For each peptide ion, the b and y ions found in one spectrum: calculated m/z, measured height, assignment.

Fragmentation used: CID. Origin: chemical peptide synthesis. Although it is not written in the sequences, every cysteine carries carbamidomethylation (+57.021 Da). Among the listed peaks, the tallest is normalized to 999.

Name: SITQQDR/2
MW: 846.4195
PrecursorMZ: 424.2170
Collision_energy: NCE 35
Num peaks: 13
175.119 61 y1
201.123 275 b2
290.146 51 y2
302.171 86 b3
324.159 535 y5(2+)
380.701 44 y6(2+)
418.204 235 y3
430.230 10 b4
546.263 107 y4
558.288 25 b5
647.311 999 y5
673.315 33 b6
760.395 4 y6

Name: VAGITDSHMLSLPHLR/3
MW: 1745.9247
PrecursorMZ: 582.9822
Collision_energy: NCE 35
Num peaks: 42
171.113 19 b2
175.119 3 y1
213.135 1 y3(2+)
228.134 27 b3
261.661 23 y4(2+)
288.203 4 y2
318.203 5 y5(2+)
341.218 31 b4
361.719 5 y6(2+)
391.196 4 b8(2+)
418.261 1 y7(2+)
425.262 8 y3
442.266 8 b5
456.716 6 b9(2+)
483.781 6 y8(2+)
513.258 15 b10(2+)
522.315 135 y4
552.311 15 y9(2+)
556.774 18 b11(2+)
557.293 22 b6
595.827 30 y10(2+)
613.316 8 b12(2+)
635.399 14 y5
644.325 4 b7
653.340 61 y11(2+)
661.842 2 b13(2+)
703.864 576 y12(2+)
722.431 49 y6
730.372 5 b14(2+)
760.406 59 y13(2+)
781.384 15 b8
786.914 8 b15(2+)
788.917 999 y14(2+)
824.435 230 y15(2+)
835.515 15 y7
912.424 6 b9
966.555 7 y8
1025.508 3 b10
1103.614 1 y9
1112.541 8 b11
1190.646 1 y10
1225.625 5 b12

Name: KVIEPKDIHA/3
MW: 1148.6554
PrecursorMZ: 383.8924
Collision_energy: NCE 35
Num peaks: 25
114.061 1 y2(2+)
171.131 1 b3(2+)
227.114 13 y2
228.116 6 y4(2+)
228.171 6 b2
235.652 1 b4(2+)
284.179 1 b5(2+)
292.164 2 y5(2+)
340.690 999 y6(2+)
348.226 9 b6(2+)
405.740 47 b7(2+)
455.225 51 y4
461.753 66 y8(2+)
462.282 54 b8(2+)
470.297 104 b4
511.287 137 y9(2+)
530.811 20 b9(2+)
567.350 3 b5
583.320 20 y5
680.373 28 y6
695.445 2 b6
809.415 6 y7
810.472 3 b7
922.499 1 y8
923.556 1 b8

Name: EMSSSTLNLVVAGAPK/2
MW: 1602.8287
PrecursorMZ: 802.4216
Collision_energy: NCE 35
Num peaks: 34
244.166 205 y2
261.090 25 b2
315.203 186 y3
348.122 29 b3
372.224 270 y4
434.766 6 y9(2+)
435.154 20 b4
443.261 524 y5
491.308 3 y10(2+)
522.186 27 b5
542.330 641 y6
585.348 25 y12(2+)
623.234 37 b6
628.864 30 y13(2+)
641.398 561 y7
672.380 180 y14(2+)
736.318 100 b7
737.900 40 y15(2+)
754.482 310 y8
850.361 39 b8
868.525 999 y9
963.445 114 b9
981.609 534 y10
1062.514 129 b10
1082.657 486 y11
1161.582 133 b11
1169.689 259 y12
1232.619 110 b12
1256.721 157 y13
1289.641 146 b13
1343.753 371 y14
1360.678 226 b14
1457.730 31 b15
1474.793 1 y15

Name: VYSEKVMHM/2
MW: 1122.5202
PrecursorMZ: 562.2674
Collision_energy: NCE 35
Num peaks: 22
259.117 7 y4(2+)
263.139 243 b2
287.117 153 y2
304.158 5 b5(2+)
323.164 11 y5(2+)
350.171 61 b3
387.685 12 y6(2+)
418.158 95 y3
419.212 20 b7(2+)
431.202 551 y7(2+)
479.214 108 b4
487.742 680 b8(2+)
512.733 394 y8(2+)
517.226 177 y4
607.309 42 b5
645.321 148 y5
706.377 96 b6
774.364 114 y6
837.417 170 b7
861.396 999 y7
974.476 60 b8
1024.459 62 y8